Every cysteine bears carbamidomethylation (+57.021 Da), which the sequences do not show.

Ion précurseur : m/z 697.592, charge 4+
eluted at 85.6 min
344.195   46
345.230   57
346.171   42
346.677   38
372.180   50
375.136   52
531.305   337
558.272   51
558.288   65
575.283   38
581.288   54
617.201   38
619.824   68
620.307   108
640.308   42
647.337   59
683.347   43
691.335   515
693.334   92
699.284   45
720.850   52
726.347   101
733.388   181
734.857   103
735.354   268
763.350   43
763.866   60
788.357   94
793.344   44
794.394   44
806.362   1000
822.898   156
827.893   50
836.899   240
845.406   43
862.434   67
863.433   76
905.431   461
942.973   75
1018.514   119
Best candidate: TNKFELEKEFDSFGPLVDCWVAR
How sure: 0.99
Elemental formula: C127H187N31O38S
Monoisotopic mass: 2786.3374 Da
Matched intensity: 76%
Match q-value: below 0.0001
Neutral mass: 2786.339 Da
Stretches of unproven order: T1-K3, F4-E5, K8-S12, F13-G14, V21-R23
Matched peaks:
344.195   46 (b3+)
345.230   57 (y3+)
346.171   42 (y5++)
346.677   38 (none)
372.180   50 (int(ELE))
375.136   52 (int(VDC))
531.305   337 (y4+)
558.272   51 (b14+++)
558.288   65 (y9++)
575.283   38 (none)
581.288   54 (none)
617.201   38 (none)
619.824   68 (none)
620.307   108 (b5+)
640.308   42 (none)
647.337   59 (none)
683.347   43 (none)
691.335   515 (y5+)
693.334   92 (parent-NH3++++)
699.284   45 (none)
720.850   52 (none)
726.347   101 (b12-NH3++)
733.388   181 (b6+)
734.857   103 (b12++)
735.354   268 (none)
763.350   43 (none)
763.866   60 (none)
788.357   94 (y6-H2O+)
793.344   44 (none)
794.394   44 (none)
806.362   1000 (y6+)
822.898   156 (none)
827.893   50 (b14-H2O++)
836.899   240 (b14++)
845.406   43 (b7-NH3+)
862.434   67 (b7+)
863.433   76 (none)
905.431   461 (y7+)
942.973   75 (none)
1018.514   119 (y8+)

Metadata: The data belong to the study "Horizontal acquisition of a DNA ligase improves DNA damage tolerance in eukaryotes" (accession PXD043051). Material from Adineta vaga was analysed. Sample details: material: whole animal soluble protein extract. The digesting enzyme was trypsin. Note that the instrument was timsTOF Pro.